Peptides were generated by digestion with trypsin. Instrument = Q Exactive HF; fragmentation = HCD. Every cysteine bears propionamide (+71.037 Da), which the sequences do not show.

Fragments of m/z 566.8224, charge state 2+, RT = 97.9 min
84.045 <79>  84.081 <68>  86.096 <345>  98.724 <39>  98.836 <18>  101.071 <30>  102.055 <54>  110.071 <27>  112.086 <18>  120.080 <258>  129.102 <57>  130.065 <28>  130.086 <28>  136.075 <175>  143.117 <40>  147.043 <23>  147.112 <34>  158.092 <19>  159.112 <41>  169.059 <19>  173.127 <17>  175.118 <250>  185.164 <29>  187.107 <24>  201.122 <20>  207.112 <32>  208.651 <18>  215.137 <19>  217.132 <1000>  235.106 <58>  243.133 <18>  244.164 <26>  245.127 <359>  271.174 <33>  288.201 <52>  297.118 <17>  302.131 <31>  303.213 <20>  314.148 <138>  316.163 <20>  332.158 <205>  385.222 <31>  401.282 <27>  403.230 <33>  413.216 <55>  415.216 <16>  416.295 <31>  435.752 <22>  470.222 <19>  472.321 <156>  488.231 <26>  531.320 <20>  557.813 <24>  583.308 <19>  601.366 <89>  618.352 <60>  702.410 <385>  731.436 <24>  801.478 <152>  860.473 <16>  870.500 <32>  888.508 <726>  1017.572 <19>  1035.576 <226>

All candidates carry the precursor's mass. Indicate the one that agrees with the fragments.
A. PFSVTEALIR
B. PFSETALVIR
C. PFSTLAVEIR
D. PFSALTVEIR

Pick A, PFSVTEALIR. The b and y ion matches total 11 for A, 7 for B, 7 for C and 7 for D.

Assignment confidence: 0.99
Fragment annotation:
84.045 → immonium E-H2O
86.096 → immonium L/I
102.055 → immonium E
112.086 → immonium R-NH3
120.080 → immonium F
158.092 → y1-NH3
159.112 → int(SV-CO)
173.127 → int(VT-CO)
175.118 → y1
187.107 → int(SV)
201.122 → int(VT)
207.112 → int(FS-CO)
217.132 → a2
235.106 → int(FS)
245.127 → b2
271.174 → y2-NH3
288.201 → y2
302.131 → int(TEA)
314.148 → b3-H2O
332.158 → b3
401.282 → y3
413.216 → b4-H2O
415.216 → int(TEAL)
435.752 → y8-H2O++
472.321 → y4
557.813 → parent-H2O++
601.366 → y5
702.410 → y6
801.478 → y7
870.500 → y8-H2O
888.508 → y8
1017.572 → y9-H2O
1035.576 → y9